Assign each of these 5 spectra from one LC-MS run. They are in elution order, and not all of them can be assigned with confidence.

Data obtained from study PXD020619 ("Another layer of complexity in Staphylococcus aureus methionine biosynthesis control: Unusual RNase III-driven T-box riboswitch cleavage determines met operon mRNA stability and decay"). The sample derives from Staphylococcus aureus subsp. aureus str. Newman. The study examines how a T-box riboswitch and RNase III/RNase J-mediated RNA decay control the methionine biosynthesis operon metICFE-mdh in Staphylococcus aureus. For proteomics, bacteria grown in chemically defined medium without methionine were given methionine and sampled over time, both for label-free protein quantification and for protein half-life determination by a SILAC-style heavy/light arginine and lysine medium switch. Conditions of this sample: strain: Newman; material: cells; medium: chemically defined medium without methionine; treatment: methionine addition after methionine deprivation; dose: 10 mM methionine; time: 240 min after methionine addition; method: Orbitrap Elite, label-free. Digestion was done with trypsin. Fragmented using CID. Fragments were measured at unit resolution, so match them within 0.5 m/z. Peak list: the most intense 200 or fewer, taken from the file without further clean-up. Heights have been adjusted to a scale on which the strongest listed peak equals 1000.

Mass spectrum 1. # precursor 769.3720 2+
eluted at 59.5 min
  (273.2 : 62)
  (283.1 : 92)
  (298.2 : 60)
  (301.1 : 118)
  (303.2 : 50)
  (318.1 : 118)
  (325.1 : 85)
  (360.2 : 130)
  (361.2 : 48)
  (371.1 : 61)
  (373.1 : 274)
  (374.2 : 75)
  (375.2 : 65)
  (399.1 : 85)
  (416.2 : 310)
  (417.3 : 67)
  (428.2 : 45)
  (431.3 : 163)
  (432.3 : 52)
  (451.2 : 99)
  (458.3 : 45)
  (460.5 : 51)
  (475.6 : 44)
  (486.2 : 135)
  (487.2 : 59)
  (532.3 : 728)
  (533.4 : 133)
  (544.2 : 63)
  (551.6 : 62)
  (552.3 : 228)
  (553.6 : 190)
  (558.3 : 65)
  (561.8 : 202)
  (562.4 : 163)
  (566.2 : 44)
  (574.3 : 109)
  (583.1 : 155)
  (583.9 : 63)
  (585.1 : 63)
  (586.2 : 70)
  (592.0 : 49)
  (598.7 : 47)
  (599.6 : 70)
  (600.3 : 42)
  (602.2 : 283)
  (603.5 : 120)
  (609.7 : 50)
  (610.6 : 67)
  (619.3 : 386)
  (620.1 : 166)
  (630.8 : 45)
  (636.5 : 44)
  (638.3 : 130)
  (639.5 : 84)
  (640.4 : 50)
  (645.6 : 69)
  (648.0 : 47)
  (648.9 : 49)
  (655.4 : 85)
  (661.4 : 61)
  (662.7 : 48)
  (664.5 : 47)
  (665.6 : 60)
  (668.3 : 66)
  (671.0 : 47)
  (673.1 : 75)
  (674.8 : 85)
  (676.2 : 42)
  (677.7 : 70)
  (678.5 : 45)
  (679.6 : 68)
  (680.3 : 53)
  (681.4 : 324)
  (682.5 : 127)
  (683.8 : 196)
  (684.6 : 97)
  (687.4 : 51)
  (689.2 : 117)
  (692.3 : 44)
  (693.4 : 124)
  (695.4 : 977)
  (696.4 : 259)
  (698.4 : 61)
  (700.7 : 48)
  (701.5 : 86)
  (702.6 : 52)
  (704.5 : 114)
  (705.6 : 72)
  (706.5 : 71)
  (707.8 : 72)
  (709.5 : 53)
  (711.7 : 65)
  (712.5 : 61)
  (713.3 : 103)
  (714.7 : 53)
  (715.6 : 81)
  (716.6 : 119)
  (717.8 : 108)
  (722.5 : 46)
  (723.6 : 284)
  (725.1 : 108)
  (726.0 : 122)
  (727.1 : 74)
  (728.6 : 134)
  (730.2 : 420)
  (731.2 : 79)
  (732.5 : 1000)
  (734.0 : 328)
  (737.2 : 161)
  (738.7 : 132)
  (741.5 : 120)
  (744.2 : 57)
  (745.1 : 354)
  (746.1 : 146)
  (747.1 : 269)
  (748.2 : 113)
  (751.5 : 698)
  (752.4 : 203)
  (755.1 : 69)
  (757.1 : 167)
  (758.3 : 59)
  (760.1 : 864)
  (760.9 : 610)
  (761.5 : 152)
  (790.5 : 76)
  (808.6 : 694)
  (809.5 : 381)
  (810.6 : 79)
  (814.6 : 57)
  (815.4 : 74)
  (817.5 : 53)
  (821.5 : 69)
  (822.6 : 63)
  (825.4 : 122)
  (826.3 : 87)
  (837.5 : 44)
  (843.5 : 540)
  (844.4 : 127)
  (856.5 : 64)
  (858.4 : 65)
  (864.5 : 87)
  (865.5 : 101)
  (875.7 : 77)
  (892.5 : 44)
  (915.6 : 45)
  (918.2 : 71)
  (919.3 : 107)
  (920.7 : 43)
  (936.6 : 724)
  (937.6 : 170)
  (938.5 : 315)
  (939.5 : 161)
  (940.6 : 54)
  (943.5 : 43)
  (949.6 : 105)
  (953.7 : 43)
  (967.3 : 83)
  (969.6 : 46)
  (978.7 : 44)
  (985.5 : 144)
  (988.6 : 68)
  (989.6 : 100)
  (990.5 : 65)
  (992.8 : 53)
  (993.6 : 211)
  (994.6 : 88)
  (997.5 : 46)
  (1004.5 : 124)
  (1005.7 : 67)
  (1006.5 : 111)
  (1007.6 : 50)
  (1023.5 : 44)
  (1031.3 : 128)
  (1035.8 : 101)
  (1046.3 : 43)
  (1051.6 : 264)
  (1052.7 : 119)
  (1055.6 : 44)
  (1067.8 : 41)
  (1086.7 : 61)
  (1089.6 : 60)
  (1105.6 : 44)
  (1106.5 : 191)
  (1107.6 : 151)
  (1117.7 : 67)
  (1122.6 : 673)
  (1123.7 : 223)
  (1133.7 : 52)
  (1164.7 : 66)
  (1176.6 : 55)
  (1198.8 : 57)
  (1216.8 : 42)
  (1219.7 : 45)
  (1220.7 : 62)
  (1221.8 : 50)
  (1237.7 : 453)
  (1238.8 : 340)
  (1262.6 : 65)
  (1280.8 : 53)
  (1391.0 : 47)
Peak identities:
  273.2 a2
  283.1 b2-18
  301.1 b2
  303.2 y2
  360.2 y3
  399.1 b3-17
  416.2 b3
  417.3 b3+i
  431.3 y4
  432.3 y4+i
  532.3 y5
  533.4 y5+i
  574.3 a4
  602.2 b4
  619.3 y10(2+)
  695.4 y6
  696.4 y6+i
  713.3 b5-17
  730.2 b5
  731.2 b5+i
  760.1 precursor-18(2+)
  790.5 y7-18
  808.6 y7
  809.5 y7+i
  825.4 b6-18
  843.5 b6
  844.4 b6+i
  936.6 y8
  937.6 y8+i
  1006.5 b7
  1007.6 b7+i
  1105.6 y9-17
  1122.6 y9
  1123.7 y9+i
  1219.7 y10-18
  1237.7 y10
  1238.8 y10+i
ID: [+57.0215]-NEDWQLYTAGKR 80%

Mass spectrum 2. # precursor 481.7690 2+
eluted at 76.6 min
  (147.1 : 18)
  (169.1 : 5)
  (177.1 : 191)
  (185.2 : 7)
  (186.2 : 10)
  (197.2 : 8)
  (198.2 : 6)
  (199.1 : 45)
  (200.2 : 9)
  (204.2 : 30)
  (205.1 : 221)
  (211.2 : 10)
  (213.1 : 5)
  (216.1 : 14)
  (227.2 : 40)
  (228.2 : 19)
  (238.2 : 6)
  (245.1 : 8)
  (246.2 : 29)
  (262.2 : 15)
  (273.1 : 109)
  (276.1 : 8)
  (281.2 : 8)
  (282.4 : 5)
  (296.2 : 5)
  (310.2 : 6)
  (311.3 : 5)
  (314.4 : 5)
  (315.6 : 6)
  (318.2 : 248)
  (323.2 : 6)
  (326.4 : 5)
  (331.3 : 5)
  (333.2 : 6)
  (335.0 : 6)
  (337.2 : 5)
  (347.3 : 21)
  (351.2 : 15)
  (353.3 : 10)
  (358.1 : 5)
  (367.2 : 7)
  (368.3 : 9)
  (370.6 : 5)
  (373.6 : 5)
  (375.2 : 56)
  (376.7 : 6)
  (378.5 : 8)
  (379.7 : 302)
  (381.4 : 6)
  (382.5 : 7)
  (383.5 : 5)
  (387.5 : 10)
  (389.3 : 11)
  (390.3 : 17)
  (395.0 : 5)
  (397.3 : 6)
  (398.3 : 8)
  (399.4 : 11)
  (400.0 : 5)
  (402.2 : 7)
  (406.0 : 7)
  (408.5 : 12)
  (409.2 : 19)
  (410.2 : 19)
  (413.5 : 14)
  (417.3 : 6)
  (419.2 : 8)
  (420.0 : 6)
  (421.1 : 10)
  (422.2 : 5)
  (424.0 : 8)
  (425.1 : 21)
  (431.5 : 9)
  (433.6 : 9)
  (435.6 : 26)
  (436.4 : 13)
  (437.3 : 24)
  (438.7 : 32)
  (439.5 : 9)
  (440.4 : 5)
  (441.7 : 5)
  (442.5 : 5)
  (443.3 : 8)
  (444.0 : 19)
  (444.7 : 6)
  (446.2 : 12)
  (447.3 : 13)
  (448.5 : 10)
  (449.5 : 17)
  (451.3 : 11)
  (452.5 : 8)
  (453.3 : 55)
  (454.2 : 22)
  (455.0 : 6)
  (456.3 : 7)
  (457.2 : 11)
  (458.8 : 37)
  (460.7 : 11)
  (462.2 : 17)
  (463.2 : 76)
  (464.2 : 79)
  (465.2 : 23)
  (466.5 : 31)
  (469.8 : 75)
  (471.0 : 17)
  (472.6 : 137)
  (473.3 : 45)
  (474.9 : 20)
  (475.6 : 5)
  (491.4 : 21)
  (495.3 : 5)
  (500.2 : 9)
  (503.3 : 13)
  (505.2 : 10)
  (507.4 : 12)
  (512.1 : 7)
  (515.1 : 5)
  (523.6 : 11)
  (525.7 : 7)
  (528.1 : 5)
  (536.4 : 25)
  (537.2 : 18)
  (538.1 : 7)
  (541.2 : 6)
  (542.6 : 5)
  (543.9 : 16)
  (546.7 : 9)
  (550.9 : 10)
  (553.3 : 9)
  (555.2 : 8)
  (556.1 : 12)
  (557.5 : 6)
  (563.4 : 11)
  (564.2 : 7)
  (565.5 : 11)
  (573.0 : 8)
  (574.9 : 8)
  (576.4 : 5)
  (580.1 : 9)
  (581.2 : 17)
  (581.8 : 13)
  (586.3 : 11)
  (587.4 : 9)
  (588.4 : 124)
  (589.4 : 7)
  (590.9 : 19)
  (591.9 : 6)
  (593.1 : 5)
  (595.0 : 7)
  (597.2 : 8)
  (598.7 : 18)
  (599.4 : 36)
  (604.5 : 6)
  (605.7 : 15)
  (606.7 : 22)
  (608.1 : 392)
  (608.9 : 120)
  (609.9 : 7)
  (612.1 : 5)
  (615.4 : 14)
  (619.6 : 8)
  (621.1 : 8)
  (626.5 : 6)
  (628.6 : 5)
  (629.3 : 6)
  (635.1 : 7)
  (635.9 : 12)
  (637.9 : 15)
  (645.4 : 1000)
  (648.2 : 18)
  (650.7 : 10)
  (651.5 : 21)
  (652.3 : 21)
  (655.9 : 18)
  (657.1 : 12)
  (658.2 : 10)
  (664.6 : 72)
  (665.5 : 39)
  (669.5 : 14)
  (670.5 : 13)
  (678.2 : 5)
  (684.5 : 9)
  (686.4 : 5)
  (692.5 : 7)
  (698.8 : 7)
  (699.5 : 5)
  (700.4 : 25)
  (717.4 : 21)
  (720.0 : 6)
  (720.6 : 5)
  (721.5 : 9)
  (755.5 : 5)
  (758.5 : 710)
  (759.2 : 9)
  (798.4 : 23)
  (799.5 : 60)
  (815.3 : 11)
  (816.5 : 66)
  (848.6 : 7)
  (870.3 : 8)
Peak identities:
  177.1 a2
  205.1 b2
  246.2 y2
  318.2 b3
  375.2 b4
  379.7 y7(2+)
  453.3 y8(2+)
  472.6 precursor-18(2+)
  588.4 y5
  589.4 y5+i
  645.4 y6
  700.4 b7-17
  717.4 b7
  758.5 y7
  798.4 b8-18
  799.5 b8-17
  816.5 b8
ID: GFLGN[+0.9840]NIVK 90%; alternatively GFLGNN[+0.9840]IVK 5%
These differ only in where the modification sits.
PTMs: deamidation on N5
Share of listed intensity explained: 53%
Order not shown by the fragments: N5-I7

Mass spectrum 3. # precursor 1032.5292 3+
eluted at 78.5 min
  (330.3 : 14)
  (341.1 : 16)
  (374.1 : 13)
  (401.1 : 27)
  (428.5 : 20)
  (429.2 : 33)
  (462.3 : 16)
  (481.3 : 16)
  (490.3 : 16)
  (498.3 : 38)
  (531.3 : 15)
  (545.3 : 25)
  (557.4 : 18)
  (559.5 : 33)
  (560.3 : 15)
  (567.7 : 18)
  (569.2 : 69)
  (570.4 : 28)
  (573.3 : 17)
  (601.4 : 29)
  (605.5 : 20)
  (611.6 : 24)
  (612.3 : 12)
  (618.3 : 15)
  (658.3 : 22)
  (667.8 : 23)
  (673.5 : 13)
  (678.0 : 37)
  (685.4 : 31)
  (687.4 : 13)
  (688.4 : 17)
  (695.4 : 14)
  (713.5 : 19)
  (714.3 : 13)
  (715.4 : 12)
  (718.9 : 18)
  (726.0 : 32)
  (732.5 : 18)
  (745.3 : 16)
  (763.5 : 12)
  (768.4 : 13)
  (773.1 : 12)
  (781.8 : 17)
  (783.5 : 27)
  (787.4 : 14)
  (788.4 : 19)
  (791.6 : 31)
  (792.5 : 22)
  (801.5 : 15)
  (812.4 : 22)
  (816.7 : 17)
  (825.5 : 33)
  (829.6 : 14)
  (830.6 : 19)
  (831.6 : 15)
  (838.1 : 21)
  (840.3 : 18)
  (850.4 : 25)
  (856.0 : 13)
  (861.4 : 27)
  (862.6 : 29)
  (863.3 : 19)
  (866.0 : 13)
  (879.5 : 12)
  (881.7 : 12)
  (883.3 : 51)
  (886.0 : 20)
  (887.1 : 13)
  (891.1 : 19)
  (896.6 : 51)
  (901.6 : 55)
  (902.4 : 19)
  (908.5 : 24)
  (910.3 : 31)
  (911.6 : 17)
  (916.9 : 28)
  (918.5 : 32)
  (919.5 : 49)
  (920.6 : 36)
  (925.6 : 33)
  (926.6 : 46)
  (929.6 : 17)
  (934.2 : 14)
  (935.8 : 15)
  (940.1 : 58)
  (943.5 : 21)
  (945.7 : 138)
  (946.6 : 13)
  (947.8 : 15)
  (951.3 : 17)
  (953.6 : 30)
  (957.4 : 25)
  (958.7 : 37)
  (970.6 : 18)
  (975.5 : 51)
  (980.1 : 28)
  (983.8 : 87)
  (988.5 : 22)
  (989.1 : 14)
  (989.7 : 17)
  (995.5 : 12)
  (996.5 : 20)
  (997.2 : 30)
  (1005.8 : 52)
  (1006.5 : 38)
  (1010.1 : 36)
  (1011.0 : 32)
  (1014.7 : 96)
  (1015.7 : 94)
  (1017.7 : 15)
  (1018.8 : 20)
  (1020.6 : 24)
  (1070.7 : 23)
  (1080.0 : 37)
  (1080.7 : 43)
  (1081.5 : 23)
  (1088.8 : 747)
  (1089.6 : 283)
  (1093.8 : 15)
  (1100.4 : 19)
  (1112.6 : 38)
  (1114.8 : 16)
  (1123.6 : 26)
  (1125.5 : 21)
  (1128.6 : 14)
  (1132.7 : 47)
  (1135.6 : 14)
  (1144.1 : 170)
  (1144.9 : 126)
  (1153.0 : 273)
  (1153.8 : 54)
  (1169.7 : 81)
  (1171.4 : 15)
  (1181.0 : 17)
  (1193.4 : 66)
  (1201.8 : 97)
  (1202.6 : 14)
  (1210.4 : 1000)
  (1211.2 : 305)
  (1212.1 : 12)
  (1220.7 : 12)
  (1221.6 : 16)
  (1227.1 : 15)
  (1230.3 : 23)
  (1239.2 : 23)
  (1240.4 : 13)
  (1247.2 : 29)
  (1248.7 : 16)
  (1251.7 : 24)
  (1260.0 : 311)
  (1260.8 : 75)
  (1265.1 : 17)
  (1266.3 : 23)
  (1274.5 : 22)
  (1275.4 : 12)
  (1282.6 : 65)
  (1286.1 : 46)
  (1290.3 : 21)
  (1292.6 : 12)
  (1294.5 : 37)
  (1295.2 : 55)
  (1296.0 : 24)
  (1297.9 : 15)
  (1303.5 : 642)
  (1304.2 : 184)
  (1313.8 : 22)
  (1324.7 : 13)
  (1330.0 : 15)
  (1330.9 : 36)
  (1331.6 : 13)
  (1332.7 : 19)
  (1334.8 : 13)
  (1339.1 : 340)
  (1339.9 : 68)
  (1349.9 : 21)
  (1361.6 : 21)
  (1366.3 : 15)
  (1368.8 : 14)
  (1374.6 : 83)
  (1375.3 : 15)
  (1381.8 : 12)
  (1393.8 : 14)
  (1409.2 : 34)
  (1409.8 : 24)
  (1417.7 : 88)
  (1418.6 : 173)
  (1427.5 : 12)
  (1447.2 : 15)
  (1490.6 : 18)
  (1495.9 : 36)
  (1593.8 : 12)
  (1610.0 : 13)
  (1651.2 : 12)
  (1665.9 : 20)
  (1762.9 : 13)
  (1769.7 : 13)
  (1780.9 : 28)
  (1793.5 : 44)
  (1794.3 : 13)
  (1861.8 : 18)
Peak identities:
  658.3 b7-18
  791.6 b8
  825.5 y16(2+)
  919.5 b9
  920.6 b9+i
  926.6 y18(2+)
  945.7 y28(3+)
  1020.6 y9
  1088.8 y21(2+)
  1144.1 y22-18(2+)
  1153.0 y22(2+)
  1201.8 y23-18(2+)
  1210.4 y23(2+)
  1260.0 y24(2+) or b25-18(2+)
  1303.5 y25(2+)
  1339.1 y26(2+)
  1361.6 b27(2+)
  1374.6 y27(2+)
  1418.6 y28(2+) or a14
ID: FISAASVDQPIN[+0.9840]SDSVEISGGFKGQEGVKK 60%; alternatively FISAASVDQPINSDSVEISGGFKGQEGVKK picked at isotope +1 30%
The extra dalton could be deamidation or an isotope peak.

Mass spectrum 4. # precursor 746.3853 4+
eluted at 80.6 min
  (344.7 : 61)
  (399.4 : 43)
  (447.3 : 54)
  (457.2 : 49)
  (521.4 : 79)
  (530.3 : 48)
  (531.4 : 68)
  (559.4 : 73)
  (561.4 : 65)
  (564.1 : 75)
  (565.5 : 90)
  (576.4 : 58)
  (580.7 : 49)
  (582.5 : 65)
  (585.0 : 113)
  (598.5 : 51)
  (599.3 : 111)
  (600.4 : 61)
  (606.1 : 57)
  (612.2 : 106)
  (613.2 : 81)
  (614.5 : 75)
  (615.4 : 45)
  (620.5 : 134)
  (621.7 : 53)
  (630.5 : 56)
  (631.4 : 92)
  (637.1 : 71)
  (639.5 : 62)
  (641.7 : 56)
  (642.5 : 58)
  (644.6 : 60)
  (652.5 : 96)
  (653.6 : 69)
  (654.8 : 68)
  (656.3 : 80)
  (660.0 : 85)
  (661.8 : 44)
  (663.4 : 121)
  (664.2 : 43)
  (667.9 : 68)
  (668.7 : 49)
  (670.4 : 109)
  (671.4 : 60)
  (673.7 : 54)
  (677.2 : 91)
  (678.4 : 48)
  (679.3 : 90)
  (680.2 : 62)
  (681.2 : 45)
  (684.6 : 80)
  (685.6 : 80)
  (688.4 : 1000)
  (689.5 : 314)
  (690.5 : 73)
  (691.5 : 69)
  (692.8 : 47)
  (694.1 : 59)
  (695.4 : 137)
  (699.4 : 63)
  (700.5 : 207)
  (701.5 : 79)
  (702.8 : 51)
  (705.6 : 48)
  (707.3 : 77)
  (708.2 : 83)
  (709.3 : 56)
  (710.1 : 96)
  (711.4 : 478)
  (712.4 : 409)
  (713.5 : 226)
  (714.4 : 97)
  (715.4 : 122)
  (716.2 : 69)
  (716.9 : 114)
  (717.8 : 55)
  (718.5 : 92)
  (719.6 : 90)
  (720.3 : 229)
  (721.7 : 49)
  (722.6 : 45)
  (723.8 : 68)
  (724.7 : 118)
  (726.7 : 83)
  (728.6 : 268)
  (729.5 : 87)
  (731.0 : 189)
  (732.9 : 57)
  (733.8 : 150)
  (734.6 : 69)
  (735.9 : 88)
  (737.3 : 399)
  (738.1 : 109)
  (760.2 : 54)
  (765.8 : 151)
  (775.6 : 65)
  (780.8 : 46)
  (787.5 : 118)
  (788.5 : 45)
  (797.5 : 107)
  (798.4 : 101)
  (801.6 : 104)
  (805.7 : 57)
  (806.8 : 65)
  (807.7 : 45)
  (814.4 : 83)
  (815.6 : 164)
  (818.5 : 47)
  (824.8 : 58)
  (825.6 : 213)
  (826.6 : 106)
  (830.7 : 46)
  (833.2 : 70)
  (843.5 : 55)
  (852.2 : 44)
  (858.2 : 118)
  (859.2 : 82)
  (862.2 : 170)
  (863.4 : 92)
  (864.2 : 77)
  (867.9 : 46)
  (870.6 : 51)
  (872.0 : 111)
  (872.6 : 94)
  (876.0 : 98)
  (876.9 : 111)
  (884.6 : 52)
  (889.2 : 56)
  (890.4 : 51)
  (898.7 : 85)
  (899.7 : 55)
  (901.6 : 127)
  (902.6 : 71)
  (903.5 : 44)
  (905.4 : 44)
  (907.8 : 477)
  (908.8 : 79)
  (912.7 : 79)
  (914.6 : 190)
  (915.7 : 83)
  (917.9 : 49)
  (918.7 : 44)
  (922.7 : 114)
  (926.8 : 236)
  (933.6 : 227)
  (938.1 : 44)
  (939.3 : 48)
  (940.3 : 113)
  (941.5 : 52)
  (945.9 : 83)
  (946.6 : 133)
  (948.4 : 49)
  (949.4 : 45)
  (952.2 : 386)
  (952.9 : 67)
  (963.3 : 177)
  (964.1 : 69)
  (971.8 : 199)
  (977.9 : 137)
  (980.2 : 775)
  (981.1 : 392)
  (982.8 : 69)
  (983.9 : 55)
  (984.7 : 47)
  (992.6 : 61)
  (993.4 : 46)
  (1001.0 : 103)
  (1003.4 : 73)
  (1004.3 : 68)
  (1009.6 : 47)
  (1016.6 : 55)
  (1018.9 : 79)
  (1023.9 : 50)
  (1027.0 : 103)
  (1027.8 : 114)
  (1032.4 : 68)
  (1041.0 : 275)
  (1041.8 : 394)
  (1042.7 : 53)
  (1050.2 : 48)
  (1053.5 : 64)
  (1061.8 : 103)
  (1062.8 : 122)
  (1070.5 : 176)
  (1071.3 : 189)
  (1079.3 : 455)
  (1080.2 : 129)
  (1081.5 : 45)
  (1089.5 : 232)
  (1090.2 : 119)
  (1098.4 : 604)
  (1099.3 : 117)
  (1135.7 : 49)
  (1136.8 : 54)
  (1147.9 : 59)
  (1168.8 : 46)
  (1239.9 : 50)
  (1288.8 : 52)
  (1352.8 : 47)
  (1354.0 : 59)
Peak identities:
  530.3 y4
  585.0 b11(2+)
  599.3 b6
  620.5 b12(2+)
  631.4 y5
  677.2 b13(2+)
  688.4 y6
  689.5 y6+i
  787.5 y7
  788.5 y7+i
  797.5 b15(2+) or a8
  815.6 y14(2+)
  825.6 b8
  826.6 b8+i
  862.2 b16(2+) or b24(3+)
  872.0 y15(2+)
  907.8 y16(2+) or b25(3+)
  926.8 b17(2+)
  952.2 y26(3+)
  971.8 y17(2+)
  1041.0 b19(2+)
  1079.3 y19(2+)
  1098.4 b20(2+)
  1352.8 b13
ID: KLDAGNIISQQAIKIEENDNVGTMHDK picked at isotope +1 85%; alternatively KLDAGNIISQQAIKIEEN[+0.9840]DNVGTMHDK 5%
The extra dalton could be deamidation or an isotope peak.
PTMs: none
Share of listed intensity explained: 25%
Order not shown by the fragments: L2-N6, S9-Q10, K14-E17, N18-D19, M24-K27

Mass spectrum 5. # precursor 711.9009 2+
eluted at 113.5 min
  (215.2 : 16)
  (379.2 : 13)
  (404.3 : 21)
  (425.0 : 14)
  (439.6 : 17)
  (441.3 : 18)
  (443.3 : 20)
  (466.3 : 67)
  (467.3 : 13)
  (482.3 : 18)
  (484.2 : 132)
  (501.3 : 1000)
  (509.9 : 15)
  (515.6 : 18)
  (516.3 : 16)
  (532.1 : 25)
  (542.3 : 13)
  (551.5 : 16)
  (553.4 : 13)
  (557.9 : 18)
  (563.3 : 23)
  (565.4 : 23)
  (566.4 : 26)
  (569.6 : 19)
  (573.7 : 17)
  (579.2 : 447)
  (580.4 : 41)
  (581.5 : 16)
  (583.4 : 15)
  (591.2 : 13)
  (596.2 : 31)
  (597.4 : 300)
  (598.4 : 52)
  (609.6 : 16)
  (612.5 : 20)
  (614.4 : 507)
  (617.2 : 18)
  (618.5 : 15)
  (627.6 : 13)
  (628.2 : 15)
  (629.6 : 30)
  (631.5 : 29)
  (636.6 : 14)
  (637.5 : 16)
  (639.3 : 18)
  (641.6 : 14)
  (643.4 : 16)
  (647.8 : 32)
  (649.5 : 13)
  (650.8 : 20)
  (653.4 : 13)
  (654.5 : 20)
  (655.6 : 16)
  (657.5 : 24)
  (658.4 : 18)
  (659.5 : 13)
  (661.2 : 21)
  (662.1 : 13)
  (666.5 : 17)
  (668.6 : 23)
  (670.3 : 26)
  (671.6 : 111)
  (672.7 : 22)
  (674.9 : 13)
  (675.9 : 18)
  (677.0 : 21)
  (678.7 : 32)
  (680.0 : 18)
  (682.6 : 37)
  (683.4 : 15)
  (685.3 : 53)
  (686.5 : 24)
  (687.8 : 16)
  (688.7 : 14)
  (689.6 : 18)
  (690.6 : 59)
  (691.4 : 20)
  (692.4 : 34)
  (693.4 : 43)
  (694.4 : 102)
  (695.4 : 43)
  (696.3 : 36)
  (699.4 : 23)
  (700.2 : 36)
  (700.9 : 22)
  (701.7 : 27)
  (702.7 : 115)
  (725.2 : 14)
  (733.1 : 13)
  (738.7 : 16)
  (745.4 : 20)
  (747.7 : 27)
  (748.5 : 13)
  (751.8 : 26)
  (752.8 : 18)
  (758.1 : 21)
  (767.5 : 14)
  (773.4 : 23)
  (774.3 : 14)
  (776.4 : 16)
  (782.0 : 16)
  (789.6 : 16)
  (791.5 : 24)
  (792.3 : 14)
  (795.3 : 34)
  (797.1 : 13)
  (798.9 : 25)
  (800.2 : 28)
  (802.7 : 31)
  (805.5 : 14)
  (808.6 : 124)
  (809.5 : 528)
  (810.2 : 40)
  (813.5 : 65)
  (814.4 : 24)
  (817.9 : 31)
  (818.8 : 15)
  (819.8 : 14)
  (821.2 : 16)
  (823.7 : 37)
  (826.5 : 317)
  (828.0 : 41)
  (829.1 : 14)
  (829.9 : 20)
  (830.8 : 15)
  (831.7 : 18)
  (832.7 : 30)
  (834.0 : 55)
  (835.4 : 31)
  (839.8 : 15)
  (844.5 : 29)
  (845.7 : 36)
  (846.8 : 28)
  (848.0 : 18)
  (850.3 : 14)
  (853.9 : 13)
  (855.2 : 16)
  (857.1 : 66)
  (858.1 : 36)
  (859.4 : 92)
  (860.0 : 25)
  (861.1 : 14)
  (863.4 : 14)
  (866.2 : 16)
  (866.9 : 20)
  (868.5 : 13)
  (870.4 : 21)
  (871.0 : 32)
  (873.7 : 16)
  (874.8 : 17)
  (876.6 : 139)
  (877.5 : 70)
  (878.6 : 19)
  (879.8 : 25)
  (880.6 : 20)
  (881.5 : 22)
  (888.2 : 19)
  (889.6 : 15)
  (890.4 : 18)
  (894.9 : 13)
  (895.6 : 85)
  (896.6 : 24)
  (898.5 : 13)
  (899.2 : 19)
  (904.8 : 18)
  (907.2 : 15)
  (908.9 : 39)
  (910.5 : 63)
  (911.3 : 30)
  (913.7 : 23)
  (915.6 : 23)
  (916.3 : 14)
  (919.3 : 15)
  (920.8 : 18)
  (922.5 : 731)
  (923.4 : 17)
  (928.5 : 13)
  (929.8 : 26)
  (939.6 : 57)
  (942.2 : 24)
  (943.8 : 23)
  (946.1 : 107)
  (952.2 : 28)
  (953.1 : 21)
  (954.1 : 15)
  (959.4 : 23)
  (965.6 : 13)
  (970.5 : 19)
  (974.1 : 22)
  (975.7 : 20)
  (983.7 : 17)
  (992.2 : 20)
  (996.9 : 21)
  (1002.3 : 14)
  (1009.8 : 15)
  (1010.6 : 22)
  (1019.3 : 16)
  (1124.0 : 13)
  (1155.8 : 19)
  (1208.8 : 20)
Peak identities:
  404.3 y3
  466.3 b5-18
  467.3 b5-18+i
  484.2 b5
  501.3 y4
  597.4 b6
  598.4 b6+i
  614.4 y5
  692.4 b7-18
  702.7 precursor-18(2+)
  791.5 b8-18
  808.6 y7-18
  809.5 b8
  826.5 y7
  922.5 b9
  923.4 b9+i
  939.6 y8
ID: [+26.0157]-AAVDTLIVIPNDR 40%